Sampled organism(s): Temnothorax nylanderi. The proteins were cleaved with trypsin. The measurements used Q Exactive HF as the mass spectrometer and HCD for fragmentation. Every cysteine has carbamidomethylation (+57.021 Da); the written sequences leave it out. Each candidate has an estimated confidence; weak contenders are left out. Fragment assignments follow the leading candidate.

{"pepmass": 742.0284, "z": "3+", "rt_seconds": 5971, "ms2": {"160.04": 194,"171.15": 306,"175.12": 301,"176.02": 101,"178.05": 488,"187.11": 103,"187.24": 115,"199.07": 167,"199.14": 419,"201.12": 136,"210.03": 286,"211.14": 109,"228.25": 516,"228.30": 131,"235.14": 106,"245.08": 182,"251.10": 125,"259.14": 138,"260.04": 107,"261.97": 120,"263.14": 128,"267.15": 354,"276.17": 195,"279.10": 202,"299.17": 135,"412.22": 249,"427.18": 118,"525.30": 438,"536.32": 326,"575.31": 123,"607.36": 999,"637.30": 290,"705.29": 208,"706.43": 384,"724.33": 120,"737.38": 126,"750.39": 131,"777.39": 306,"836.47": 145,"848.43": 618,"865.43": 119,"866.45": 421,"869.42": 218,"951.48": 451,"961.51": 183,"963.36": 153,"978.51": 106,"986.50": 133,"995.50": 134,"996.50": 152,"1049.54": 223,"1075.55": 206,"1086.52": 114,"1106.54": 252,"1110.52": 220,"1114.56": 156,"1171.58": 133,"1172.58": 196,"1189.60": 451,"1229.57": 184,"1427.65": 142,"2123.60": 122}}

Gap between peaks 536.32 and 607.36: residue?
Gap 71.04: alanine (A), residue mass 71.04.

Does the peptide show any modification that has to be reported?
No reportable modification.

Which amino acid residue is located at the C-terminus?
Arginine (R)

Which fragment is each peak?
  607.36 y5
  951.48 b9
  525.30 b5
  866.45 y7
  706.43 y6
  536.32 y4
  175.12 y1
  637.30 y10^2
  412.22 int PSVQ
  1110.52 y9
  276.17 y2
  1229.57 b11
  1114.56 b10
  996.50 y8 isotope
  259.14 y2-NH3
  995.50 y8
  737.38 b7
  427.18 int PDVD
  211.14 b2

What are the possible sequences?
1. IPSVQPDVDYDECVAFLTR 99%

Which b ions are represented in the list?
b2, b5, b7, b9, b10 and b11.